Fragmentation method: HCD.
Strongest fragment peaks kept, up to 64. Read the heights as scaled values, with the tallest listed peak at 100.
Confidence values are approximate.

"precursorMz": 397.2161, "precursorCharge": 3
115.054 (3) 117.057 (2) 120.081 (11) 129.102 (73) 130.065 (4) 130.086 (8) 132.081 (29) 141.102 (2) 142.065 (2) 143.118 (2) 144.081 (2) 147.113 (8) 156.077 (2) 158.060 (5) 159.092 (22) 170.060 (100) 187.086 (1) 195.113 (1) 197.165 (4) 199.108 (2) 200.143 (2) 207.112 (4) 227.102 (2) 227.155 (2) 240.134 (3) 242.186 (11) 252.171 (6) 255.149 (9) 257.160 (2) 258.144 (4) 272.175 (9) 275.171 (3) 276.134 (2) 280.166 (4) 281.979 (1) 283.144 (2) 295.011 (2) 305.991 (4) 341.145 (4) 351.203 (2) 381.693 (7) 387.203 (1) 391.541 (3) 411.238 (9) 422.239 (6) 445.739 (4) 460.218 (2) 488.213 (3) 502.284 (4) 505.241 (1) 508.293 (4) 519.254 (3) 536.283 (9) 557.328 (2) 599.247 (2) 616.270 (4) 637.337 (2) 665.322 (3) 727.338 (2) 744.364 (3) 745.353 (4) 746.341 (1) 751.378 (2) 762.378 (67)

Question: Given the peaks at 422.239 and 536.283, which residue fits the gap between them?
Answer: Between the peaks lies a gap of 114.044, matching asparagine (N), for which the residue mass is 114.043.

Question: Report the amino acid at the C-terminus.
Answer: Residue: lysine (K).

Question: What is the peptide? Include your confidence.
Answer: WIKPENFQK
Confidence: confident

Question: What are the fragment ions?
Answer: 147.113 y1; 275.171 y2; 422.239 y3; 536.283 y4; 665.322 y5; 762.378 y6; 381.693 y6++; 445.739 y7++; 502.284 y8++; 129.102 y1-H2O; 130.086 y1-NH3; 257.160 y2-H2O; 258.144 y2-NH3; 519.254 y4-NH3; 744.364 y6-H2O; 745.353 y6-NH3; 411.238 b3-NH3; 508.293 b4-NH3; 637.337 b5-NH3; 751.378 b6-NH3; 272.175 a2; 391.541 prec-NH3+++; 341.145 int(PEN); 488.213 int(PENF); 616.270 int(PENFQ); 120.081 imm. F; 159.092 imm. W

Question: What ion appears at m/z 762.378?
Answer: The ion y6 gives the peak at m/z 762.378; it corresponds to the last 6 residues (PENFQK), charge 1+.

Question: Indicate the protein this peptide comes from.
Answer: Glutamyl aminopeptidase (ENPEP, Q07075), residues 492 to 500.

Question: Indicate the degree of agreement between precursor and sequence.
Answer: Calculated m/z: 397.2170; error: -2.2 ppm.